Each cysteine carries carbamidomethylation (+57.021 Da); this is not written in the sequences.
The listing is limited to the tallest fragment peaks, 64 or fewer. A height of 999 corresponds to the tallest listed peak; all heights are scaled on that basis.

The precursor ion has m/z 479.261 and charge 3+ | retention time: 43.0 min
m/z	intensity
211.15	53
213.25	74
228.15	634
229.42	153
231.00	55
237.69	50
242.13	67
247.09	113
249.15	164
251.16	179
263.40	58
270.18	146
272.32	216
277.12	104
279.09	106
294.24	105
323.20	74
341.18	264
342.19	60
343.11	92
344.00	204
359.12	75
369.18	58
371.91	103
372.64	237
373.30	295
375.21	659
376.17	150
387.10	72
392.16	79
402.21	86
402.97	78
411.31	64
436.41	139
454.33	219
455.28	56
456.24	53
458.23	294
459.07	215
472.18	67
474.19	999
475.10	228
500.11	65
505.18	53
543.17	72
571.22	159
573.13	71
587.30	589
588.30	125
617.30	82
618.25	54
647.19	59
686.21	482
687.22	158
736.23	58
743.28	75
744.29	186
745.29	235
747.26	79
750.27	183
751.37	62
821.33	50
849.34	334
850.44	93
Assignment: VKDDIDYLVKLD
Assignment confidence: 99%
Formula: C65H106N14O22
Calculated mass: 1434.7606 Da
Share of listed intensity explained: 53%
Bond coverage: 9 of 11
Measured neutral mass: 1434.761 Da
Order taken from the database: V1-K2, L11-D12
Assigned peaks:
| m/z | ion |
|---|---|
| 211.15 | b2-NH3 |
| 228.15 | b2 |
| 237.69 | y4^2 |
| 247.09 | y2 |
| 294.24 | y5^2 |
| 343.11 | b3 |
| 375.21 | y3 |
| 376.17 | y3 iso1 |
| 458.23 | b4 |
| 474.19 | y4 |
| 475.10 | y4 iso1 |
| 571.22 | b5 |
| 587.30 | y5 |
| 588.30 | y5 iso1 |
| 686.21 | b6 |
| 687.22 | b6 iso1 |
| 750.27 | y6 |
| 751.37 | y6 iso1 |
| 849.34 | b7 |
| 850.44 | b7 iso1 |

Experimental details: This one is from Bacillus subtilis subsp. subtilis NCIB 3610 = ATCC 6051 = DSM 10. Recorded for this sample: strain: NCIB 3610; material: pellicle biofilm cells; time: 32 h. Peptides were produced with trypsin as the protease. MS/MS fragmentation: HCD. Fragment m/z values are accurate only to about 0.5.